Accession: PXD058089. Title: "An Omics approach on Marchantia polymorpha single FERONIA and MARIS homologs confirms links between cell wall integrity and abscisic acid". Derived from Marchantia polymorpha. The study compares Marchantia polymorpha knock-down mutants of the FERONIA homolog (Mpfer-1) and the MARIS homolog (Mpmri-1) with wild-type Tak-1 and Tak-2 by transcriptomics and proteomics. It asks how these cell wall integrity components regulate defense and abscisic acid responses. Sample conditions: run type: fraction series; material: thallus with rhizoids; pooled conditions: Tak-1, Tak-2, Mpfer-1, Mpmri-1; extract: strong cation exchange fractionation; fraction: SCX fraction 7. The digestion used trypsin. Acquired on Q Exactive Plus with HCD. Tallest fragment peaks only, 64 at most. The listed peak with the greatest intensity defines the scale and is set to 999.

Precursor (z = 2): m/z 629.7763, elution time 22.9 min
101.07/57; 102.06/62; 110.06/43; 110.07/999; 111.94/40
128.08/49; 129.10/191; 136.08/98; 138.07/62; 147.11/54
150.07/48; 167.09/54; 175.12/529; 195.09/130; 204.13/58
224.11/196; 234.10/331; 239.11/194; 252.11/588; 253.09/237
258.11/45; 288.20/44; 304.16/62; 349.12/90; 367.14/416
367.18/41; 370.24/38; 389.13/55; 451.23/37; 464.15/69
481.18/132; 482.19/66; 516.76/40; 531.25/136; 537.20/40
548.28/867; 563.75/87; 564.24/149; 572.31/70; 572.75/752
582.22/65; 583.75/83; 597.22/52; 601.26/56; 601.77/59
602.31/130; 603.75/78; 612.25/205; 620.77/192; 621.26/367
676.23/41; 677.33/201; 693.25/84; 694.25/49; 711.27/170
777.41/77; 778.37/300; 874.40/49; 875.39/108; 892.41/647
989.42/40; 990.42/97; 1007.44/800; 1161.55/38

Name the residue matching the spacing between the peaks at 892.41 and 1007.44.
The difference is 115.03, which corresponds to aspartate (D), residue mass 115.03.

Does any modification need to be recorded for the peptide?
No, none to report.

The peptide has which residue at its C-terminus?
R, that is, arginine.

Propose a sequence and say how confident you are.
GGHDNTEPFER, confident

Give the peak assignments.
  102.06 Imm-E
  110.07 Imm-H
  167.09 int GH-CO
  175.12 y1
  195.09 int GH
  224.11 a3
  234.10 b3-H2O
  252.11 b3
  253.09 int HD
  304.16 y2
  349.12 b4-H2O
  367.14 b4
  451.23 y3
  464.15 b5-NH3
  481.18 b5
  531.25 y4-NH3
  548.28 y4
  563.75 y9-H2O++
  564.24 y9-NH3++
  572.75 y9++
  582.22 b6
  601.26 y10++
  601.77 y10++ 13C
  620.77 precursor-H2O++
  621.26 precursor-NH3++
  677.33 y5
  693.25 b7-H2O
  694.25 b7-NH3
  711.27 b7
  778.37 y6
  874.40 y7-H2O
  875.39 y7-NH3
  892.41 y7
  990.42 y8-NH3
  1007.44 y8